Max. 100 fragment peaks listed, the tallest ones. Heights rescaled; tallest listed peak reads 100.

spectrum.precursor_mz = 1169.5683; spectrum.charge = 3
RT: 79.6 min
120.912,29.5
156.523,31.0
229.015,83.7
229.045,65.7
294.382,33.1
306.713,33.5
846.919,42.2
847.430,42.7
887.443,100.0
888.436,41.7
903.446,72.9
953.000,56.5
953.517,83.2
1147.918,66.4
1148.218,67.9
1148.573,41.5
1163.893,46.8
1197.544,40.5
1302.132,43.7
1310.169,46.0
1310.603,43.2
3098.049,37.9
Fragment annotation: 903.446 y8 | 1197.544 y10 | 887.443 b7 | 846.919 b14^2 | 953.000 b16^2
Top hit: KC(+57.02)DVDIRKDLYANTVLSGGTTMYPGIADRM(+15.99)Q with an M+2 precursor
Confidence: 0.40
Alternatives: KC(+57.02)DVDIRKDLYANTVLSGGTTM(+15.99)YPGIADRMQ with an M+2 precursor (confidence 0.15)

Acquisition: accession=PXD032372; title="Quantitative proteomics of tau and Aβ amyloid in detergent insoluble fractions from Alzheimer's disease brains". Sampled organism(s): Homo sapiens. Sample details: material: frontal cortex; clinical group: Alzheimer's disease. The proteins were cleaved with Lys-N. Instrument: Orbitrap Eclipse (fragmentation by HCD).